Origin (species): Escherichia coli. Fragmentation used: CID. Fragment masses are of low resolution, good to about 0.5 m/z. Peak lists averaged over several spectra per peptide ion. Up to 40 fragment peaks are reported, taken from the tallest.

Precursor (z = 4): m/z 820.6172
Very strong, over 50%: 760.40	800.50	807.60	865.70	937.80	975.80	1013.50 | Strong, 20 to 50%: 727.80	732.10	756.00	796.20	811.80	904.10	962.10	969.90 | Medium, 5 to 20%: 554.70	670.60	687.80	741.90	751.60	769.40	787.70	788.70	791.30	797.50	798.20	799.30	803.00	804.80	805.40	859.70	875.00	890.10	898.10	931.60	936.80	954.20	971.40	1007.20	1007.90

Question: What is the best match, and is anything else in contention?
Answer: {"EILNTDSM(ox)HYHGSNAGNGGTVHSDEIASHGR": 0.98}

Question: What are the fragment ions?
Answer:
554.70 y10^2
741.90 y22^3
751.60 b13^2
769.40 y7
787.70 y23^3
797.50 y16^2
865.70 y25^3
890.10 y18^2
904.10 y26^3
937.80 y27^3
962.10 y20^2
971.40 y9
975.80 y28^3
1013.50 y29^3

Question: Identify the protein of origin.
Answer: 1,4-alpha-glucan branching enzyme GlgB (glgB, P07762), residues 677 to 707.

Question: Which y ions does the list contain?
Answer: y7, y9, y10, y16, y18, y20, y22, y23, y25, y26, y27, y28 and y29.

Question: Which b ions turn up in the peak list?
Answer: b13.

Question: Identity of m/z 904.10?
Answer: The ion at m/z 904.10 is y26^3, corresponding to the last 26 residues (DSMHYHGSNAGNGGTVHSDEIASHGR), charge 3+.